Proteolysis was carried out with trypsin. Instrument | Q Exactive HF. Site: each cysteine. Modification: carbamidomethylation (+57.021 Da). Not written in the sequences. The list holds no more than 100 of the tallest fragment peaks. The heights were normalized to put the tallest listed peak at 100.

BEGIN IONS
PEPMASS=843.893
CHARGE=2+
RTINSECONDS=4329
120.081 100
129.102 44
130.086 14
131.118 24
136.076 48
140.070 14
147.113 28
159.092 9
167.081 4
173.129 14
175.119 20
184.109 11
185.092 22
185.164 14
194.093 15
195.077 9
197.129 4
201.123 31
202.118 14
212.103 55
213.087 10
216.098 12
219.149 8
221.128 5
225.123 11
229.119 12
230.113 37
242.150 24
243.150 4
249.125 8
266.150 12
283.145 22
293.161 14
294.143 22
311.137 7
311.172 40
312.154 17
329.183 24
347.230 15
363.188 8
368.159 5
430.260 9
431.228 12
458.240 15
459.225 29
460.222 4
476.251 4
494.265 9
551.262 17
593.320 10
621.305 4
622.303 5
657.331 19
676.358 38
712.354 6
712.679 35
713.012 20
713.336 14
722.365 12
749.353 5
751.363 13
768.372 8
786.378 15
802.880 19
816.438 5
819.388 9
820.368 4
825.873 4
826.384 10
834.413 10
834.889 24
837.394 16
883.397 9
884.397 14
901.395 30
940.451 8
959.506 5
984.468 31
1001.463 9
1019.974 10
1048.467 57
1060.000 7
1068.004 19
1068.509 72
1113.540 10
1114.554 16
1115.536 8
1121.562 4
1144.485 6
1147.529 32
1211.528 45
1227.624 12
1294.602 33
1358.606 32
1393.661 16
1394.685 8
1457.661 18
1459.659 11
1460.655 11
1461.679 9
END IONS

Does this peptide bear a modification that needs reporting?
The answer is yes: oxidation on M10.

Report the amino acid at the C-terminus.
Residue: lysine (K).

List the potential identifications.
QTVFYFDEYM[Oxidation]TVK (99%)

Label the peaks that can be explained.
ion	m/z
y1	147.113
y3	347.230
y4	494.265
y5	657.331
y8	1048.467
y9	1211.528
y10	1358.606
y11	1457.661
b2	230.113
b3	329.183
b4	476.251
b6	786.378
y1-H2O	129.102
y1-NH3	130.086
y7-CH4SO	837.394
y8-CH4SO	984.468
y9-CH4SO	1147.529
y10-CH4SO	1294.602
y11-CH4SO	1393.661
b2-H2O	212.103
b2-NH3	213.087
b3-H2O	311.172
b3-NH3	312.154
b4-H2O	458.240
b4-NH3	459.225
b5-H2O	621.305
b6-H2O	768.372
b7-H2O	883.397
a2	202.118
precursor-H2O 2+	834.889
internal TV-CO	173.129
internal TV	201.123
internal FY-CO	283.145
internal FY	311.137
immonium F	120.081
immonium Y	136.076

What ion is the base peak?
Peak at m/z 120.081, assigned immonium F: the immonium ion of phenylalanine.